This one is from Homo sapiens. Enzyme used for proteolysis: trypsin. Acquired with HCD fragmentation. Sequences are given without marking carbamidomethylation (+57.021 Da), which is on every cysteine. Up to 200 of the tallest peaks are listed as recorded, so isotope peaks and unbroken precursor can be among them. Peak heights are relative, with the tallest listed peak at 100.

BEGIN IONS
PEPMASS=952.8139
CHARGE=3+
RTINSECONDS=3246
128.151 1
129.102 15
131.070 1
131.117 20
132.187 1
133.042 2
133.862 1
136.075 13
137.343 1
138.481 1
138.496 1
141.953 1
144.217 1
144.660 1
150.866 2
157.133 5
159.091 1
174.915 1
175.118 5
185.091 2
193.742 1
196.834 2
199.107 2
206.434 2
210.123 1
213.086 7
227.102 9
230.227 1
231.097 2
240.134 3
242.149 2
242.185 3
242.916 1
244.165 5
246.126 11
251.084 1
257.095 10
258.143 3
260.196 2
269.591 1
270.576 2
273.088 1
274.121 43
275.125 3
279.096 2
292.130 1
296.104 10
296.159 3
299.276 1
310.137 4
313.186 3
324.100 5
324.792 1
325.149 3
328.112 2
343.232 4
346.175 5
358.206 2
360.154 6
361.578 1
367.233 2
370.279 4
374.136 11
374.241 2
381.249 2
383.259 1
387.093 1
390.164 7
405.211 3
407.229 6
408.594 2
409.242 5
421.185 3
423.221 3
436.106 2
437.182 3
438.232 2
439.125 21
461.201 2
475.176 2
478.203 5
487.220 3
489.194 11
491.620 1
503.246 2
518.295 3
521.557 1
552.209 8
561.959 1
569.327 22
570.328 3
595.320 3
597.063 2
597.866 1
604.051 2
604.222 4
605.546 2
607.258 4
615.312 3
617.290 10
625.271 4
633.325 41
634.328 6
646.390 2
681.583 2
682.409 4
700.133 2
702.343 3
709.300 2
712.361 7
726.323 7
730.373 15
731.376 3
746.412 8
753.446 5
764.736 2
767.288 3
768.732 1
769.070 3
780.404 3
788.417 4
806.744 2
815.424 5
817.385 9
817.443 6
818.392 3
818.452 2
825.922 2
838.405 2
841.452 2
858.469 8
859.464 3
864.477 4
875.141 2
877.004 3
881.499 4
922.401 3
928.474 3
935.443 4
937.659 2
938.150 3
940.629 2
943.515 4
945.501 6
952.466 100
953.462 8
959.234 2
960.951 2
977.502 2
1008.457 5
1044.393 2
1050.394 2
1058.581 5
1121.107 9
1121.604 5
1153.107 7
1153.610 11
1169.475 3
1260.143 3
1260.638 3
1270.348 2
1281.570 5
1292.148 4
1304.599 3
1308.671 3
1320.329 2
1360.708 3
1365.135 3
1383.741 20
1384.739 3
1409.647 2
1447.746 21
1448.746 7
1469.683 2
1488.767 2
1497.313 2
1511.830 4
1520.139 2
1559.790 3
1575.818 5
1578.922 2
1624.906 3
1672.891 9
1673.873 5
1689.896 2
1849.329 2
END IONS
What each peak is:
260.196: y(2) +LK
407.229: y(3) +M[+15.9949]
633.325: y(5) +PE
746.412: y(6) +L
817.443: y(7) +A
945.501: y(8) +Q
1058.581: y(9) +L
1447.746: y(12) +PEY
1575.818: y(13) +K
788.417: y(13)++
1153.107: y(19)++
1292.148: y(21)++ +YD
274.121: b(2) +LC
437.182: b(3) +Y
552.209: b(4) +D
1281.570: b(10)
1409.647: b(11) +K
129.102: y(1)-H2O
242.185: y(2)-H2O
343.232: y(3)-CH4SO
569.327: y(5)-CH4SO
615.312: y(5)-H2O
682.409: y(6)-CH4SO
753.446: y(7)-CH4SO
881.499: y(8)-CH4SO
928.474: y(8)-NH3
1383.741: y(12)-CH4SO
1511.830: y(13)-CH4SO
1121.107: y(19)-CH4SO++
1260.143: y(21)-CH4SO++
246.126: a(2)
313.186: LQA internal
328.112: DPD internal
360.154: PDF internal
370.279: KLK internal
374.136: PEM[+15.9949] internal
390.164: PEY internal
405.211: FEK internal
439.125: CYD internal
475.176: DPDF internal
487.220: LPEM[+15.9949] internal
489.194: PDFE internal
503.246: PEYL internal
518.295: FEKL internal
617.290: PDFEK internal
702.343: PEYLQA internal
730.373: PDFEKL internal
133.042: imm(C(cam))
136.075: imm(Y)
275.125: b(2) isotope
570.328: y(5)-CH4SO isotope
634.328: y(5) isotope
731.376: PDFEKL internal isotope
818.452: y(7) isotope
1121.604: y(19)-CH4SO++ isotope
1153.610: y(19)++ isotope
1260.638: y(21)-CH4SO++ isotope
1384.739: y(12)-CH4SO isotope
1448.746: y(12) isotope
Sequences that fit:
1) LCYDPDFEKLKPEYLQALPEM[+15.9949]LK	secure, 99%
Formula: C131H202N28O39S2
Calculated monoisotopic mass: 2855.4125 Da
Bonds covered: 12 of 22
Protein: Glutathione S-transferase Mu 2 (GSTM2, P28161)
Residues: 114-136
Protein's organism: Homo sapiens